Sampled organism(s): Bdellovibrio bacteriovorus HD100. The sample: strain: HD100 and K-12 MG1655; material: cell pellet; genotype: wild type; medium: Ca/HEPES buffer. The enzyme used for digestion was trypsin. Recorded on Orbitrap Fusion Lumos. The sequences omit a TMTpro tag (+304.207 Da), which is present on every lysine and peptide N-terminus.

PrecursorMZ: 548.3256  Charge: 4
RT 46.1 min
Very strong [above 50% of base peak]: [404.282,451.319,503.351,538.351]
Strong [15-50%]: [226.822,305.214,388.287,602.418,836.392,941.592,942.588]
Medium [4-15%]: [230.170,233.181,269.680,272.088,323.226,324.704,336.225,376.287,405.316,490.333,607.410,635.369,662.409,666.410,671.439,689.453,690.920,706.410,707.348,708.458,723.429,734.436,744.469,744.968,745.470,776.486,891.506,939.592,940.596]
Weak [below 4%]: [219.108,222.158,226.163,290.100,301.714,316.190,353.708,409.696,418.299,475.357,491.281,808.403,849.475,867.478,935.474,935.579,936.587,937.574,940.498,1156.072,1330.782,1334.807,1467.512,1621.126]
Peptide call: VVVSSDKGSGQSK
P(correct): 99%
Other contenders: none
PTMs: only the fixed ones
Chemical formula: C76[13C]21H167N19[15N]6O30
Monoisotopic mass: 2189.2837 Da
Backbone bonds with an ion: 12 of 12
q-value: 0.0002
Residues the ladder does not order: none
Peak identities:
226.16	y1++
269.68	y2++
272.09	SSD-H2O internal
290.10	SSD internal
305.21	cleaved tag
324.70	y3-H2O++
353.71	y4-NH3++
376.29	a1
404.28	b1
451.32	y1
475.36	a2
490.33	KG internal
503.35	b2
538.35	y2
602.42	b3
635.37	SDK internal
662.41	b7++
666.41	y3
671.44	b4-H2O
689.45	b4
690.92	b8++
706.41	y4-NH3
723.43	y4
734.44	b9++
776.49	b5
849.48	y6-H2O
867.48	y6
891.51	b6